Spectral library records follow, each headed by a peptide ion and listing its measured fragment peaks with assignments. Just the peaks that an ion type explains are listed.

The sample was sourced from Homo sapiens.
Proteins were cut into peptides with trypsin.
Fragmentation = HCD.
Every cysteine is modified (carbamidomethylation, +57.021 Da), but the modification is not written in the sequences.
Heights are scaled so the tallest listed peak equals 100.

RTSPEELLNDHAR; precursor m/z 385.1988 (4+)
	mass=345.189 h=100 ion=b3
	mass=175.119 h=45 ion=y1
	mass=612.281 h=39 ion=y5
	mass=383.214 h=35 ion=y3
	mass=317.194 h=22 ion=a3
	mass=725.370 h=20 ion=y6
	mass=475.246 h=18 ion=y8-H2O 2+
	mass=571.280 h=12 ion=b5
	mass=363.188 h=11 ion=y6 2+
	mass=327.178 h=9 ion=b3-H2O
	mass=110.072 h=9 ion=imm H
	mass=498.244 h=8 ion=y4
	mass=539.768 h=7 ion=y9-H2O 2+
	mass=595.258 h=6 ion=y5-NH3
	mass=246.158 h=5 ion=y2
Estimated probability: 0.99

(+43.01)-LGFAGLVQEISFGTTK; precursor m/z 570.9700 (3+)
	mass=640.325 h=100 ion=y6
	mass=129.102 h=57 ion=a1
	mass=882.455 h=49 ion=y8
	mass=120.081 h=41 ion=imm F
	mass=214.117 h=40 ion=b2
	mass=753.408 h=38 ion=y7
	mass=1010.514 h=36 ion=y9
	mass=553.298 h=35 ion=y5
	mass=489.241 h=34 ion=b5
	mass=406.226 h=29 ion=y4
	mass=993.488 h=29 ion=y9-NH3
	mass=361.184 h=25 ion=b3
	mass=157.097 h=19 ion=b1
	mass=258.107 h=14 ion=int. QE
	mass=248.159 h=13 ion=y2
	mass=496.755 h=12 ion=y9-H2O 2+
Estimated probability: 0.99

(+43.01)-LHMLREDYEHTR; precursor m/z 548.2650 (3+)
	mass=675.318 h=100 ion=y10 2+
	mass=110.072 h=69 ion=imm H
	mass=496.234 h=45 ion=y11 3+
	mass=743.848 h=41 ion=y11 2+
	mass=294.156 h=35 ion=b2
	mass=609.798 h=32 ion=y9 2+
	mass=705.332 h=25 ion=y5
	mass=129.103 h=21 ion=a1
	mass=175.119 h=18 ion=y1
	mass=542.589 h=16 ion=precursor-NH3 3+
	mass=413.226 h=14 ion=y3
	mass=469.731 h=6 ion=b7 2+
	mass=553.255 h=5 ion=y8 2+
	mass=207.117 h=4 ion=y3 2+
	mass=542.269 h=3 ion=y4
Estimated probability: 0.99